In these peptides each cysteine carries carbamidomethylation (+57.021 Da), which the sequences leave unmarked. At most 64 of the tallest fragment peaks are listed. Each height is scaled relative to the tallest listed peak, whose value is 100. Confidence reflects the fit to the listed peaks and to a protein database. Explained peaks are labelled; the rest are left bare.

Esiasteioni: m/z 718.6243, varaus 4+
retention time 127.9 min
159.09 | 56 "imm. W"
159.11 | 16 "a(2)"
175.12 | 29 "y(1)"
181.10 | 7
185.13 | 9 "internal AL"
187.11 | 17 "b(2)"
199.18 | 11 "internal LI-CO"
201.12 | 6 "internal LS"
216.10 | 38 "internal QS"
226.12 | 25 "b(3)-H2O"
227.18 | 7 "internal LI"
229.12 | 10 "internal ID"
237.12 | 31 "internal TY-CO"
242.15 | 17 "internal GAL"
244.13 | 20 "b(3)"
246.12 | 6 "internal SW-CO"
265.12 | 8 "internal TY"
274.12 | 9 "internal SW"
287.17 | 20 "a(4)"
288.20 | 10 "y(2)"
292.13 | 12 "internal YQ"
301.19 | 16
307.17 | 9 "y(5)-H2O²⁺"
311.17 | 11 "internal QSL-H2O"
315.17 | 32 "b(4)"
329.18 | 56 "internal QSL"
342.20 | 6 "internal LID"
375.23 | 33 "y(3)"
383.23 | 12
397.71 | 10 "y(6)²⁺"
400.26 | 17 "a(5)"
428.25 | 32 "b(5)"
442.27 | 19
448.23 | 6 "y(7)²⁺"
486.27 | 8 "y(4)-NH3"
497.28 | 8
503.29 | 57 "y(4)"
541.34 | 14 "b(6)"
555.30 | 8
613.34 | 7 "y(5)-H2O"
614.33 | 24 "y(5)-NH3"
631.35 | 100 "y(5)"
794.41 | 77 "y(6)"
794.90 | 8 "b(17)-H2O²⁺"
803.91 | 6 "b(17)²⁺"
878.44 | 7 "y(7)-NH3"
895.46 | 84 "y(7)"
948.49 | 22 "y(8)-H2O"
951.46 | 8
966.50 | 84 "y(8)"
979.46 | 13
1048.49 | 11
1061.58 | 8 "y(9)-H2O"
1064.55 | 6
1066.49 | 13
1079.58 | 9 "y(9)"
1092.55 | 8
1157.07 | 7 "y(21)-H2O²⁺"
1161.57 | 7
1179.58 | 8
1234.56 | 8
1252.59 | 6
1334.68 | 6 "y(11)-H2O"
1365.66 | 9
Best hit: VSGALIDANQTAAHGLSWLATYQQSLR 0.50; VSGALLDANQTAAHGLSWLATYQQSLR 0.50
Neutral mass: 2870.468 Da

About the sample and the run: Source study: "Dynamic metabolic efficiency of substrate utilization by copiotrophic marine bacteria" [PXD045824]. The study's record names Alteromonas macleodii and Ruegeria pomeroyi DSS-3. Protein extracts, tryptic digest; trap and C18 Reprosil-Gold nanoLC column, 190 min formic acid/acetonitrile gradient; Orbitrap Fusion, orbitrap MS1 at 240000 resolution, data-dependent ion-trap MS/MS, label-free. Sample details: strain: DSS-3; material: cells; medium: acetate. The proteins were cleaved with trypsin. Analysis was carried out on Orbitrap Fusion.